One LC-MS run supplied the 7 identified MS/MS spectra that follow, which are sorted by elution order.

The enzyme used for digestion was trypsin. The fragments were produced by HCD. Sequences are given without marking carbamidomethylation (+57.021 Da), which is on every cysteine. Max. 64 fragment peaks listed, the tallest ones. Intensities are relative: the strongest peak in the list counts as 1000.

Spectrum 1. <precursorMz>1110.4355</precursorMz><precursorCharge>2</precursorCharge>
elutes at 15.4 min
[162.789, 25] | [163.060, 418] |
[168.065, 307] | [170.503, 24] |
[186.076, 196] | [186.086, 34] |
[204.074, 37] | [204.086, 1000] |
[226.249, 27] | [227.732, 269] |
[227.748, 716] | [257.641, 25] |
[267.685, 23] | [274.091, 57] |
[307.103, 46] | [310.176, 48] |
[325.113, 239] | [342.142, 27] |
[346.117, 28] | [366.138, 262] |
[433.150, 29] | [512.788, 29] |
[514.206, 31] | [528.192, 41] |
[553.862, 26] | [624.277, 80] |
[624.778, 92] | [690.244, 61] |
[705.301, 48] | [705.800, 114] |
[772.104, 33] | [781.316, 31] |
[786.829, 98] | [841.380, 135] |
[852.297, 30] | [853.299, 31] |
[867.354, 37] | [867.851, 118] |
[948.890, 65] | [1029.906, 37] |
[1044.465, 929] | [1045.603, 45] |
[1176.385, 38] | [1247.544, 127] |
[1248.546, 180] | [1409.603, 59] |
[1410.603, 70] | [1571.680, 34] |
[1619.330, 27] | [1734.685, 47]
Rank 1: AN[Glycan:HexNAc2Hex6]CSVYK (confidence 0.90)
Modifications: an N-glycan of composition HexNAc2Hex6 on N2; Calculated monoisotopic mass: 2218.8557 Da; Error: +0.3 ppm; Share of listed intensity explained: 58%; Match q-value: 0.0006
Explained peaks:
- y2, 310.176
- b2, 186.086
- b3, 346.117
- b4, 433.150
- b5-H2O, 514.206
- HexNAc-2H2O, 168.065
- HexNAc-H2O, 186.076
- HexNAc, 204.086
- HexHexNAc, 366.138
- Hex2HexNAc, 528.192
- Y2^2+, 624.277
- Y3^2+, 705.301
- Y0, 841.380
- Y5^2+, 867.354
- Y1, 1044.465
- Y2, 1247.544
- Y3, 1409.603
- Y4, 1571.680
- Y2^2+ iso1, 624.778
- Y2 iso1, 1248.546
- Y3 iso1, 1410.603

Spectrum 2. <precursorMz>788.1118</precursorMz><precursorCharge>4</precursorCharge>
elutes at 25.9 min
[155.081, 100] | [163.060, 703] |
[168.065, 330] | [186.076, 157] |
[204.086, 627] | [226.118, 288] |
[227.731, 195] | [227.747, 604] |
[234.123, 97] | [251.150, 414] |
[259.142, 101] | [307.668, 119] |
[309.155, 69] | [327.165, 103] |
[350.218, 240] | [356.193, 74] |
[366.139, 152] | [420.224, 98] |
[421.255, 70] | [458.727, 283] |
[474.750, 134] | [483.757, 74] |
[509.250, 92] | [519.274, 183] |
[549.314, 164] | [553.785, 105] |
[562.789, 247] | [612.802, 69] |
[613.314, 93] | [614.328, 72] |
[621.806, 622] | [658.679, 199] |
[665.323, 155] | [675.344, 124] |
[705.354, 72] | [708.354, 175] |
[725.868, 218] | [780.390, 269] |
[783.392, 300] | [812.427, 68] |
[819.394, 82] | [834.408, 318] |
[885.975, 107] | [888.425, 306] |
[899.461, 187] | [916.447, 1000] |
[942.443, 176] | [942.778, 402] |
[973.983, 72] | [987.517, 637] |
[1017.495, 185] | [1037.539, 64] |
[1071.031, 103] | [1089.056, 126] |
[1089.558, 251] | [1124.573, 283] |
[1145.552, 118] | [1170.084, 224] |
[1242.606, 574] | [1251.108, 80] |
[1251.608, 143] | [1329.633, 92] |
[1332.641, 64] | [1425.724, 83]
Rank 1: LHVAQPEN[Glycan:HexNAc2Hex6]DSHVALLK (confidence 0.90)
Modifications: an N-glycan of composition HexNAc2Hex6 on N8; Calculated monoisotopic mass: 3148.4181 Da; Error: -0.0 ppm; Share of listed intensity explained: 35%; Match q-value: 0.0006
Explained peaks:
- y13^4+, 356.193
- b2, 251.150
- b3, 350.218
- b4, 421.255
- b5, 549.314
- HexNAc-2H2O, 168.065
- HexNAc-H2O, 186.076
- HexNAc, 204.086
- HexHexNAc, 366.139
- Y1^3+, 658.679
- Y3^3+, 780.390
- Y4^3+, 834.408
- Y0^2+, 885.975
- Y5^3+, 888.425
- Y1^2+, 987.517
- Y2^2+, 1089.056
- Y3^2+, 1170.084
- Y4^2+, 1251.108
- Y2^2+ iso1, 1089.558
- Y4^2+ iso1, 1251.608

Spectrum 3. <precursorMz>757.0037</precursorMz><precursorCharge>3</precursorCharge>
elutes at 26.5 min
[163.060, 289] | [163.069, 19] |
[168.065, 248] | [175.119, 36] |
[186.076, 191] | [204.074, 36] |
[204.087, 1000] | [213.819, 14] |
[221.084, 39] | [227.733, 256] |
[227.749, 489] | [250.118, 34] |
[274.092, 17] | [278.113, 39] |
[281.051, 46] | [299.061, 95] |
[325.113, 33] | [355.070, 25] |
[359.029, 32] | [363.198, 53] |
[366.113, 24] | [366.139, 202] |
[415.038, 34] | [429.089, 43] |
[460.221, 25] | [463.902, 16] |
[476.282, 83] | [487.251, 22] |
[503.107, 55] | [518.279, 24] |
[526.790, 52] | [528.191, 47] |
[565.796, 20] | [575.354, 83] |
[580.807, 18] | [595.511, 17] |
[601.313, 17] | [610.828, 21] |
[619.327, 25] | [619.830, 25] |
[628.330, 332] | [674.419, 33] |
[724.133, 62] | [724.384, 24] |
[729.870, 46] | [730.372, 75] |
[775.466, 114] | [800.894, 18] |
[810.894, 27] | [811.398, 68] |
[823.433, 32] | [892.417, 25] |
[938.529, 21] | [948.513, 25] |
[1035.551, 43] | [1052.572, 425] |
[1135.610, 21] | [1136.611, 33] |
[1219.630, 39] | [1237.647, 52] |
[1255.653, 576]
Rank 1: N[Glycan:HexNAc2Hex5]YTVVLSTR (confidence 0.90)
Modifications: an N-glycan of composition HexNAc2Hex5 on N1; Calculated monoisotopic mass: 2267.9891 Da; Error: +0.1 ppm; Share of listed intensity explained: 63%; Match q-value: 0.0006
Explained peaks:
- y1, 175.119
- y3, 363.198
- y4, 476.282
- y5, 575.354
- y6, 674.419
- y7, 775.466
- y8, 938.529
- b2, 278.113
- b4-H2O, 460.221
- a2, 250.118
- HexNAc-2H2O, 168.065
- HexNAc-H2O, 186.076
- HexNAc, 204.087
- HexHexNAc, 366.139
- Y0^2+, 526.790
- Hex2HexNAc, 528.191
- Y1^2+, 628.330
- Y2^2+, 729.870
- Y3^2+, 810.894
- Y0, 1052.572
- Y1, 1255.653
- Y2^2+ iso1, 730.372

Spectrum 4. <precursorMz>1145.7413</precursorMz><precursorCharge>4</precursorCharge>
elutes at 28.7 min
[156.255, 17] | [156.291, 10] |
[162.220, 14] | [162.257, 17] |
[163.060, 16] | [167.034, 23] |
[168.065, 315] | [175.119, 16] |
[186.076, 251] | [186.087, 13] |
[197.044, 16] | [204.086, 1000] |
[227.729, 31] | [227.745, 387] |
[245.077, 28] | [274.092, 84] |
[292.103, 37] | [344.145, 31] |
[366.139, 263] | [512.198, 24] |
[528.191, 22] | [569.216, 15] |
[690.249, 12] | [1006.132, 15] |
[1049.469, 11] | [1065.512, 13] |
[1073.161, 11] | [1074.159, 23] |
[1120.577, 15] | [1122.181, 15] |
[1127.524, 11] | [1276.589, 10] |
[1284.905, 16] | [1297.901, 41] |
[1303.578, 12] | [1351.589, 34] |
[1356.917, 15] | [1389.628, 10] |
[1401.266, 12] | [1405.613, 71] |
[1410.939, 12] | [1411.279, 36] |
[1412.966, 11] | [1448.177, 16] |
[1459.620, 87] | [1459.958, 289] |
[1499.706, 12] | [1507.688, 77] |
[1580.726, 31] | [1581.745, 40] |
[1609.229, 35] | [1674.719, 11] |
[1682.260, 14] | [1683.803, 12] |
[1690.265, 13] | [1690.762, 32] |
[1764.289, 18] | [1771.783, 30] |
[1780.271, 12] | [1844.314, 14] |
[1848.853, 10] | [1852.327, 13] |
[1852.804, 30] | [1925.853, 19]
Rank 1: EDVVFTCQVEHDSQPAITENHTVR plus an N-glycan near 1769 Da; its composition is open (confidence 0.90)
Explained peaks:
- y1, 175.119
- b2, 245.077
- b3, 344.145
- b12, 1459.620
- b14, 1674.719
- b15, 1771.783
- y10-NH3, 1120.577
- HexNAc-2H2O, 168.065
- HexNAc-H2O, 186.076
- HexNAc, 204.086
- HexHexNAc, 366.139
- HexHexNAcFuc, 512.198
- Hex2HexNAc, 528.191
- Y2^3+, 1073.161
- Y1^2+, 1507.688
- Y1+Fuc^2+, 1580.726
- Y2^2+, 1609.229
- Y2+Fuc^2+, 1682.260
- Y3^2+, 1690.265
- Y5^2+, 1852.327
- Y3^2+ iso1, 1690.762

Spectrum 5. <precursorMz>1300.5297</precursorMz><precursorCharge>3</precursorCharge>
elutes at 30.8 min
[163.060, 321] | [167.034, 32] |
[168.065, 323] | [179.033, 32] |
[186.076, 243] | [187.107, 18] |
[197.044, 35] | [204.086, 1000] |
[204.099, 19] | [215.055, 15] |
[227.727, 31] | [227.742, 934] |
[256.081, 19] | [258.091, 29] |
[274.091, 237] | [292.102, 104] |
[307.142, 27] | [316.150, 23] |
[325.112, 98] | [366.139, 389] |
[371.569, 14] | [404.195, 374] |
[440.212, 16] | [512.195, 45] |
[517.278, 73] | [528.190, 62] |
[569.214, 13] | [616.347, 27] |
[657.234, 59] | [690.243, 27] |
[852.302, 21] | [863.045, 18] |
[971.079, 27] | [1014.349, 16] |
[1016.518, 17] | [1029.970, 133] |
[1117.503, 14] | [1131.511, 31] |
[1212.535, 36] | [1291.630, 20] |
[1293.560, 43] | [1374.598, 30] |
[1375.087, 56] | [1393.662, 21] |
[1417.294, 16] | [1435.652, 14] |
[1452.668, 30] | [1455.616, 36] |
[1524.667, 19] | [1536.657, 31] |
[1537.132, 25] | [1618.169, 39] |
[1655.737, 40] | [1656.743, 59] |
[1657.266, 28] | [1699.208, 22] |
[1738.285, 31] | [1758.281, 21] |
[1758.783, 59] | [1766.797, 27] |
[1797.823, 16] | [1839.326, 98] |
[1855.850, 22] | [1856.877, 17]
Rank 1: SVEFTSCNDTVVIPCK carrying about 2044 Da of N-glycan of unsettled composition (confidence 0.90)
Explained peaks:
- y2, 307.142
- y3, 404.195
- y4, 517.278
- y5, 616.347
- b2, 187.107
- b3, 316.150
- b13, 1452.668
- HexNAc-2H2O, 168.065
- HexNAc-H2O, 186.076
- HexNAc, 204.086
- NeuAc-H2O, 274.091
- NeuAc, 292.102
- HexHexNAc, 366.139
- HexHexNAcFuc, 512.195
- Hex2HexNAc, 528.190
- HexHexNAcNeuAc, 657.234
- Y1^2+, 1029.970
- Y2^2+, 1131.511
- Y3^2+, 1212.535
- Y4^2+, 1293.560
- Y5^2+, 1374.598
- Y0, 1855.850
- PC internal, 258.091

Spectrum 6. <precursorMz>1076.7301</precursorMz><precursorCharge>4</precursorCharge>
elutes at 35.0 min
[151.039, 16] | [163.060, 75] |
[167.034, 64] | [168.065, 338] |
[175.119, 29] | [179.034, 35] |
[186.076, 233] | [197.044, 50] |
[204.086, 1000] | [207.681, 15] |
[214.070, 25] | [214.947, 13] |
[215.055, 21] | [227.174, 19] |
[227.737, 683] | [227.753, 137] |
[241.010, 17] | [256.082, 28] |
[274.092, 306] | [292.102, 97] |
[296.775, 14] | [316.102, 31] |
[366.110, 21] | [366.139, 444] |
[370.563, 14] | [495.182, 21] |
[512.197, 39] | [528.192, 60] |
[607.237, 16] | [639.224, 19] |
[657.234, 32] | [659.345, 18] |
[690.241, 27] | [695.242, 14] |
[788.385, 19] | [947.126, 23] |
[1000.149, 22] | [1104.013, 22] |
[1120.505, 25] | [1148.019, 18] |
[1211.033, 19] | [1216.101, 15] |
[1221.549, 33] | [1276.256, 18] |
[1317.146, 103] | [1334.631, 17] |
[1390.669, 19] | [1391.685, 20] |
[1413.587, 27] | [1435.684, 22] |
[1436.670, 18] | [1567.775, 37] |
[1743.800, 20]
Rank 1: IIISPEENVTLTCTAENQLER with an N-glycan of about 1874 Da, composition not settled (confidence 0.90)
Explained peaks:
- y1, 175.119
- y5, 659.345
- y6, 788.385
- y9, 1120.505
- y10, 1221.549
- y11, 1334.631
- y12, 1435.684
- b2, 227.174
- HexNAc-2H2O, 168.065
- HexNAc-H2O, 186.076
- HexNAc, 204.086
- HexHexNAc, 366.139
- HexHexNAcFuc, 512.197
- Hex2HexNAc, 528.192
- Y3^3+, 1000.149
- Y1^2+, 1317.146

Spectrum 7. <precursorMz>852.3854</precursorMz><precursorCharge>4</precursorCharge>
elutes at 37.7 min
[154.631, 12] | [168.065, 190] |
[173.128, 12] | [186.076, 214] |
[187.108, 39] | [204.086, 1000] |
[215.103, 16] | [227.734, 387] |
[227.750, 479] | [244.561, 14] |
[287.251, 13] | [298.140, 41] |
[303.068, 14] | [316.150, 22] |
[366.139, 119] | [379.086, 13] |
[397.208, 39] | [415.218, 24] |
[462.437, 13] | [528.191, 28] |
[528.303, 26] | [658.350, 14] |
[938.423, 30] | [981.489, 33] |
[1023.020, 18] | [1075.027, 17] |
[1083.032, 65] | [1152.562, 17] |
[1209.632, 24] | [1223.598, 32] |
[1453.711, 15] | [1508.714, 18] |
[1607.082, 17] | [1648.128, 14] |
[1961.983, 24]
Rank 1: DVTVIEGEVATISCQVNK plus an N-glycan near 1445 Da; its composition is open (confidence 0.90)
Explained peaks:
- b2, 215.103
- b3, 316.150
- b4, 415.218
- b5, 528.303
- b3-H2O, 298.140
- b4-H2O, 397.208
- b12-H2O, 1209.632
- a2, 187.108
- HexNAc-2H2O, 168.065
- HexNAc-H2O, 186.076
- HexNAc, 204.086
- HexHexNAc, 366.139
- Hex2HexNAc, 528.191
- Y0^2+, 981.489
- Y1^2+, 1083.032
- Y0, 1961.983